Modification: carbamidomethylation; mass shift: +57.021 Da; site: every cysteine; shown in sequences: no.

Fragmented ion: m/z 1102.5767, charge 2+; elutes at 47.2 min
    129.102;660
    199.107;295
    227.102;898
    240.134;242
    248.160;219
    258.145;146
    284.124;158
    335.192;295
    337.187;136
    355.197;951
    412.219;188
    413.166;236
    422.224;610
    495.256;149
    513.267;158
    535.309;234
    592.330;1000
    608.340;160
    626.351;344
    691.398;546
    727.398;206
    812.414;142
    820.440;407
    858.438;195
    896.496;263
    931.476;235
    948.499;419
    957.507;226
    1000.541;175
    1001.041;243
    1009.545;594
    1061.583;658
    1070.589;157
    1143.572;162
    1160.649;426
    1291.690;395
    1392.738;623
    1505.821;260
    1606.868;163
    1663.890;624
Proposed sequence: ADPEKGTLTMVIQEVGLSSTK
Assignment confidence: 99%
Mods: none; Calculated mass: 2203.1406 Da; Share of listed intensity explained: 92%
Fragment ions:
129.102 → y1-H2O
199.107 → int PE-CO
227.102 → int PE
240.134 → int EK-H2O
248.160 → y2
258.145 → int EK
284.124 → b3
335.192 → y3
337.187 → int PEK-H2O
355.197 → int PEK
412.219 → int PEKG
413.166 → b4
422.224 → y4
513.267 → int PEKGT
535.309 → y5
592.330 → y6
626.351 → int PEKGTL
691.398 → y7
812.414 → b8
820.440 → y8
896.496 → y17++
931.476 → y9-NH3
948.499 → y9
1000.541 → y19-H2O++
1001.041 → y19-NH3++
1009.545 → y19++
1061.583 → y10
1143.572 → b11
1160.649 → y11
1291.690 → y12
1392.738 → y13
1505.821 → y14
1606.868 → y15
1663.890 → y16

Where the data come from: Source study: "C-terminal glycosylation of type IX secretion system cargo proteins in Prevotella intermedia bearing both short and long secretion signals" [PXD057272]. The sample was sourced from Prevotella intermedia ATCC 25611 = DSM 20706. Sample conditions: strain: ATCC 25611; medium: brain-heart infusion and tryptic soy broth with hemin, vitamin K and cysteine; time: 24 h growth. The proteins had been digested by trypsin. What were the spectra measured on? Orbitrap Fusion Lumos.